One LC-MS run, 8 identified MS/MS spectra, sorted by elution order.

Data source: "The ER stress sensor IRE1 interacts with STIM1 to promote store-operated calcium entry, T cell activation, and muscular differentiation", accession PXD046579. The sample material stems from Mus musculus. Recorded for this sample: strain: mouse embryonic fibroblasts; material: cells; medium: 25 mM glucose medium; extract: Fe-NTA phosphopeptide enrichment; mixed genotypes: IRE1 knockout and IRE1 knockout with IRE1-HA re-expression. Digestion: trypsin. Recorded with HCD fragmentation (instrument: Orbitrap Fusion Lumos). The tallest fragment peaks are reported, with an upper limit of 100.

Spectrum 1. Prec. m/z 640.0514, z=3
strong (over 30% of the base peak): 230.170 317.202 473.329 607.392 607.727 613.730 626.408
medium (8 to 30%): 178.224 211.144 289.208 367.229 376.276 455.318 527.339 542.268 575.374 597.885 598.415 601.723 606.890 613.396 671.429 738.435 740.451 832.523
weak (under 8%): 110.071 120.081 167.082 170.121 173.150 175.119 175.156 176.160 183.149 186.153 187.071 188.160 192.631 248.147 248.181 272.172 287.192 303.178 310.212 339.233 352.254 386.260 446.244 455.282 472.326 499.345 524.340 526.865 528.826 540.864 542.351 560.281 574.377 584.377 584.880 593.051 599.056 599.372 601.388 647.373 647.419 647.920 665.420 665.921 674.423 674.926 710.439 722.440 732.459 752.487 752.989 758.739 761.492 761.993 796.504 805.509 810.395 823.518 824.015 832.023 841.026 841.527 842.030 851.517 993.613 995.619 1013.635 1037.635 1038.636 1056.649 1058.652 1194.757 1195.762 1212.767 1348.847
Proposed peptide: (tmt)-SPLVPK(tmt)S(ph)PTPK(tmt)
Confidence: secure
Formula: C77[13C]12H152N16[15N]3O24P | Species: Mus musculus
Marked peaks: tag ion 230.170, y2 473.329, precursor-H3PO4(3+) 607.392, b4 626.408, b1 317.202, b7-H3PO4(2+) 575.374, b3 527.339, y7-H3PO4(2+) 597.885, y4 671.429, y5-H3PO4 740.451, y1 376.276, a1 289.208, y2-H2O 455.318, a4 598.415, y10-H3PO4(2+) M+1 752.989, y10-H3PO4(2+) 752.487, y7-H3PO4 M+1 1195.762, b6(2+) 540.864, y7-H3PO4 1194.757, a3 499.345, y8-H3PO4(2+) M+1 647.920, a2 386.260, y8-H3PO4(2+) 647.419, y3 574.377, b9-H3PO4(2+) 674.423, int(PLV) 310.212

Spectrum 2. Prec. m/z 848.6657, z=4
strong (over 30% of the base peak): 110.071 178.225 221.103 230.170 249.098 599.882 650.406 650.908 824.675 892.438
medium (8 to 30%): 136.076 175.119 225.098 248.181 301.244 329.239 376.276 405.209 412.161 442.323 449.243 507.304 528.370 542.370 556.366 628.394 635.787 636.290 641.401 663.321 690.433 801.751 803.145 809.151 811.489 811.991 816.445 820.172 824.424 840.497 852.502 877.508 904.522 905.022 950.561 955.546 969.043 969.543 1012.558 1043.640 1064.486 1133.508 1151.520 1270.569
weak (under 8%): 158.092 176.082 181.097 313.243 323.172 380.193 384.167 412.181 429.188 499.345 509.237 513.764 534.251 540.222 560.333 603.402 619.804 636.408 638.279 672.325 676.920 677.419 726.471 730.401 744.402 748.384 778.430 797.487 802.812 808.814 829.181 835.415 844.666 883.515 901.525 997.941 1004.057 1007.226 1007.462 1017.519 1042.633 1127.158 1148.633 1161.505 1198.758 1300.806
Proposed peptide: (tmt)-VLGGLGK(tmt)DTPPQGEESHS(ph)GDGSTLETER
Confidence: probable
Formula: C133[13C]8H230N37[15N]2O55P | Species: Mus musculus
Marked peaks: tag ion 230.170, b8(2+) 599.882, imm H 110.071, y8 892.438, b9(2+) M+1 650.908, b9(2+) 650.406, y11-H3PO4 1133.508, y10 1064.486, y1 175.119, b1 329.239, b15(2+) M+1 969.543, b4 556.366, b14(2+) M+1 905.022, b12(2+) M+1 811.991, y12-H3PO4(2+) M+1 636.290, b9-H2O(2+) 641.401, b15(2+) 969.043, b12(2+) 811.489, a1 301.244, y3 405.209, b2 442.323, b14(2+) 904.522, y12-H3PO4(2+) 635.787, b16(2+) 1012.558, y12-H3PO4 1270.569, b7(2+) 542.370, a4 528.370, y9 1007.462, int(PPQ) 323.172, y19-H3PO4(2+) 997.941, b8 1198.758, int(PPQGEE) 638.279, y6 748.384, y4 534.251, int(PQGE) 412.181, b3 499.345, int(PPQG) 380.193, int(PPQGE) 509.237, y1-NH3 158.092, b6 726.471, y7 835.415

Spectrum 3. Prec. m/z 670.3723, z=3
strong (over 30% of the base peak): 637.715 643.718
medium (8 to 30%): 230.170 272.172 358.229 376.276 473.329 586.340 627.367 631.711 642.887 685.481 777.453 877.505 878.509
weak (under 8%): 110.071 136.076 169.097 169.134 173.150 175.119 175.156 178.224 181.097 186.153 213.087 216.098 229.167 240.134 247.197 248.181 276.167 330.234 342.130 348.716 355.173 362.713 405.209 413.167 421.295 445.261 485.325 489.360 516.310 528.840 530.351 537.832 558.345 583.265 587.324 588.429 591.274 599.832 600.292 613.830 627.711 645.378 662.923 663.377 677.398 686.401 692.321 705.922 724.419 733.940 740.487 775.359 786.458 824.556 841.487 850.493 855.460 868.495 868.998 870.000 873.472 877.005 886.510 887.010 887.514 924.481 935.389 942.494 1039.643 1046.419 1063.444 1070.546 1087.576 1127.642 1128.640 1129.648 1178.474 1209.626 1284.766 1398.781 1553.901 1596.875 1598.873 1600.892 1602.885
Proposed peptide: (tmt)-QSLS(ph)PMSQRPVLK(tmt)
Confidence: secure
Formula: C79[13C]8H152N21[15N]2O26PS | Species: Mus musculus
Marked peaks: precursor-H3PO4(3+) 637.715, y9(2+) 642.887, tag ion 230.170, y4 685.481, b4-H3PO4 627.367, y1 376.276, y12-H3PO4(2+) 777.453, b1 358.229, b2 445.261, y2 489.360, b9-H3PO4(2+) 613.830, a1 330.234, y10-H3PO4(2+) 677.398, y5-NH3 824.556, b3 558.345, b6-H3PO4 855.460, y3 588.429, y11-H3PO4(2+) 733.940, b7-H3PO4 942.494, y7(2+) 528.840, y9 1284.766, y6(2+) 485.325, y7-NH3 1039.643, b5-H3PO4 724.419, int(SQ) 216.098, y12-H3PO4 1553.901, b8-H3PO4 1070.546, y5(2+) 421.295, a3 530.351, int(PMSQR) 600.292

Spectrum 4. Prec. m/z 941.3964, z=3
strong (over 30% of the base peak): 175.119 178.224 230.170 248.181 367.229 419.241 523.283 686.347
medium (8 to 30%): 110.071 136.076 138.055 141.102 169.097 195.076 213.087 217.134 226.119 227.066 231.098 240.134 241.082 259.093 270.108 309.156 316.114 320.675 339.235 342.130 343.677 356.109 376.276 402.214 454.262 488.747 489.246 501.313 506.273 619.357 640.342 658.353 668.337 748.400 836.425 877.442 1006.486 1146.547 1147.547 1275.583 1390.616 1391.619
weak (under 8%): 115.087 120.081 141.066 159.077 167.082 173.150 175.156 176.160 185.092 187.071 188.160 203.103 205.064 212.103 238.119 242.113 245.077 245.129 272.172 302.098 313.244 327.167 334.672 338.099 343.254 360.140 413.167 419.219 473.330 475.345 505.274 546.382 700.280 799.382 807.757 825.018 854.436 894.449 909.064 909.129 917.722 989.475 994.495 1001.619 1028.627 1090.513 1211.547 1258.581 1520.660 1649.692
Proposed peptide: (tmt)-HSS(ph)YPAGTEEDEGM(ox)EEELSPFR
Confidence: probable
Formula: C113[13C]4H174N28[15N]O48PS | Species: Mus musculus
Marked peaks: tag ion 230.170, b4-H3PO4 686.347, b3-H3PO4 523.283, b1 367.229, y3 419.241, y1 175.119, y4 506.273, y10-CH4SO M+1 1147.547, y10-CH4SO 1146.547, y3-NH3 402.214, y5 619.357, y7 877.442, b4-H3PO4(2+) 343.677, y6 748.400, int(TEE-H2O) 342.130, y8 1006.486, y4-NH3 489.246, b2 454.262, y11-CH4SO 1275.583, y12-CH4SO M+1 1391.619, a1 339.235, y12-CH4SO 1390.616, imm Y 136.076, imm H 110.071, int(PAG) 226.119, imm F 120.081, y4-NH3(2+) 245.129, b6-H3PO4 854.436, int(DEG) 302.098, int(TEE) 360.140, int(PAGT) 327.167

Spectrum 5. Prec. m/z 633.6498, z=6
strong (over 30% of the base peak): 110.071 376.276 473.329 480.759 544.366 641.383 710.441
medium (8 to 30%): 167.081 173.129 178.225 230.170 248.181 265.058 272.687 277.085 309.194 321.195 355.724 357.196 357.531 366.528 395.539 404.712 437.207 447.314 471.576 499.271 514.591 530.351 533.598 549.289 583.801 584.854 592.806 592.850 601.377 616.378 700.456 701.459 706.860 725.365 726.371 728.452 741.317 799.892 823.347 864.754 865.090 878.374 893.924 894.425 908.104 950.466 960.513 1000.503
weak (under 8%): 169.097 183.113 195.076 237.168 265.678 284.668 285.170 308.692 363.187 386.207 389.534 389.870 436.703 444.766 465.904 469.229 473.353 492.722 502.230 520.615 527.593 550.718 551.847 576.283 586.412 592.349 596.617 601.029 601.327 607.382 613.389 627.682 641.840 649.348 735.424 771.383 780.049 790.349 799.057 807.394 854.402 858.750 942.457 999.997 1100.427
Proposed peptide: (tmt)-RPFTNDHSLDEGMGLVHSNTATEHIPS(ph)PAK(tmt)
Confidence: secure
Formula: C155[13C]8H257N44[15N]2O54PS | Species: Mus musculus
Marked peaks: imm H 110.071, b6(2+) 480.759, y3 544.366, y5-H3PO4 710.441, y1 376.276, tag ion 230.170, b8(3+) 395.539, b14(2+) M+1 894.425, b12(3+) 533.598, b10(3+) 471.576, y2 447.314, b10(2+) 706.860, b7(2+) 549.289, b12(2+) 799.892, b7(3+) 366.528, b15(2+) 950.466, b16(2+) M+1 1000.503, b8(2+) 592.806, b14(2+) 893.924, y5(2+) 404.712, int(PS(ph)) 265.058, b11(3+) 514.591, b6 960.513, y3(2+) 272.687, y5-H3PO4(2+) 355.724, b8-H2O(2+) 583.801, y4-H3PO4 613.389, b16(2+) 999.997, b11(2+) 771.383, b9(2+) 649.348, int(PA) 169.097

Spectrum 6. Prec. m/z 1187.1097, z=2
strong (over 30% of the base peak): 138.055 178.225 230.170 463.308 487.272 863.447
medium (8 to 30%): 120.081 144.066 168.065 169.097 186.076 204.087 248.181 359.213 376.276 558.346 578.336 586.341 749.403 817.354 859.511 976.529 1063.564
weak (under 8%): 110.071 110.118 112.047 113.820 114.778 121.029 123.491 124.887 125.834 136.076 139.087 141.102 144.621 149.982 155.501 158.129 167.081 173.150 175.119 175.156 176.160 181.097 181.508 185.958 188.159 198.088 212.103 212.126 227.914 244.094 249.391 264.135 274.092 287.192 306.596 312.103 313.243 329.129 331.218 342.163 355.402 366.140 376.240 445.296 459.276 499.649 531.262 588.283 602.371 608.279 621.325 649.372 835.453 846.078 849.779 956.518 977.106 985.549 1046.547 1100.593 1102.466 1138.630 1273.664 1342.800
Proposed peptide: (tmt)-EQVYNISINGS(ph)PLADSK(tmt)
Confidence: secure
Formula: C95[13C]8H168N23[15N]2O36P | Species: Mus musculus
Marked peaks: tag ion 230.170, y2 463.308, b2 487.272, b5 863.447, b3 586.341, b1 359.213, y6 859.511, y1 376.276, b4 749.403, a3 558.346, b7 1063.564, b6 976.529, y3 578.336, a5 835.453, y4 649.372, a2 459.276, a1 331.218, y8-H3PO4 985.549, imm Y 136.076, b9-NH3 1273.664, y2-H2O 445.296

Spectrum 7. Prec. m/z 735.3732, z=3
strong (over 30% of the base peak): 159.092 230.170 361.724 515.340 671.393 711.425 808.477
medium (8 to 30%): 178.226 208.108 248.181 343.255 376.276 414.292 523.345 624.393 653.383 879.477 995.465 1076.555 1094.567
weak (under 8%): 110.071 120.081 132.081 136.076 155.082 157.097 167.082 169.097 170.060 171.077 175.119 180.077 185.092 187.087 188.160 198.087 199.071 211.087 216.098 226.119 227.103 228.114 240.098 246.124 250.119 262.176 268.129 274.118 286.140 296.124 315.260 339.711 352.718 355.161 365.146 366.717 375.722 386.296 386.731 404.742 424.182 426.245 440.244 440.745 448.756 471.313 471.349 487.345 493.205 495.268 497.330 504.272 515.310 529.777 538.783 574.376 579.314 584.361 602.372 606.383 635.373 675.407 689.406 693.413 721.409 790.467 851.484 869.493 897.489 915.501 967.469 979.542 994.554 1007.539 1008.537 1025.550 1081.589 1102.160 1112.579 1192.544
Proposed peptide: (tmt)-LATSS(ph)PEQSWPSTFK(tmt)
Confidence: secure
Formula: C91[13C]8H153N20[15N]2O32P | Species: Mus musculus
Marked peaks: y5 808.477, imm W 159.092, tag ion 230.170, b5-H3PO4 671.393, y4 711.425, b3 515.340, y1 376.276, y2 523.345, y3 624.393, b2 414.292, b1 343.255, b7 995.465, b7-H3PO4 897.489, b9-H2O 1192.544, int(PS-H2O) 167.082, int(PS-CO) 157.097, int(PST-H2O) 268.129, int(QS-H2O) 198.087, y5(2+) 404.742, imm F 120.081, y7 1081.589, b9-H3PO4 1112.579, int(PS) 185.092, y5-H2O 790.467, b4 602.372, a1 315.260, b3-H2O 497.330, int(PE) 227.103, int(PEQ) 355.161, y3-H2O 606.383, y6 994.554, y4-H2O 693.413, a3 487.345, int(SW-CO) 246.124, int(SW) 274.118, b4-H2O 584.361, a4 574.376, int(QS) 216.098, int(PST) 286.140, y2(2+) 262.176, b8-H3PO4 1025.550, a2 386.296, a7 967.469

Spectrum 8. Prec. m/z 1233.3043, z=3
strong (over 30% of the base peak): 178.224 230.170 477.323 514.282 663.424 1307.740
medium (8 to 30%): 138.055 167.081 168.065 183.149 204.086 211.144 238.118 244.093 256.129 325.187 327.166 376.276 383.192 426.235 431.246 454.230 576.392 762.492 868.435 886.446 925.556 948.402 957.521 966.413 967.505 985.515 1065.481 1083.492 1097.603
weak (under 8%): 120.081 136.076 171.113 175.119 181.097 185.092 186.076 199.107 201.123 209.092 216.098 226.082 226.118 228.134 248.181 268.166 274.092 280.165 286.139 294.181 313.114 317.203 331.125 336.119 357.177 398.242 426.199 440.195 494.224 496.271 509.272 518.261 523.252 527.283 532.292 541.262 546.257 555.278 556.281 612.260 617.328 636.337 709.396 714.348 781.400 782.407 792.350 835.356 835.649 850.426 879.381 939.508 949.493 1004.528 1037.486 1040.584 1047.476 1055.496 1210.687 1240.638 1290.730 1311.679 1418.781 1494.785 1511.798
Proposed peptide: (tmt)-SNT(ph)PTSSVPSAAVTPLNESLQPLGDYVSVTK(tmt)
Confidence: probable
Formula: C153[13C]8H264N37[15N]2O57P | Species: Mus musculus
Marked peaks: b3-H3PO4 514.282, y10 1307.740, y4 663.424, tag ion 230.170, y2 477.323, b8-H2O 1065.481, y1 376.276, int(PL-CO) 183.149, int(PLN) 325.187, y8 1097.603, y6 925.556, b7-H2O 966.413, b8-H3PO4 985.515, int(PLGD) 383.192, int(PSAA) 327.166, b7-H3PO4 886.446, int(PLNE) 454.230, y3 576.392, int(PL) 211.144, b2 431.246, y5 762.492, int(PSA-H2O) 238.118, int(PSA) 256.129, int(TPLN) 426.235, int(NE) 244.093, b8 1083.492, int(PS-H2O) 167.081, b3 612.260, int(NES-H2O) 313.114, int(PLNES) 541.262, y11-NH3 1418.781, int(PS) 185.092, imm Y 136.076, a8 1055.496, int(PT) 199.107, int(NES) 331.125, int(LN) 228.134, int(PLG) 268.166, int(QP) 226.118, int(PLGDY) 546.257, int(PTS) 286.139, int(VT) 201.123, b12-H3PO4 1311.679, y9 1210.687, y7 1040.584, b6-H2O 879.381, int(PSAAVT) 527.283, b5-H2O 792.350, int(LNE) 357.177, int(AV) 171.113, int(NE-CO) 216.098, int(PT-H2O) 181.097, b1 317.203, b14-H3PO4 1511.798, b11-H3PO4 1240.638, y11-H2O(2+) 709.396, int(NE-H2O) 226.082, int(GDY) 336.119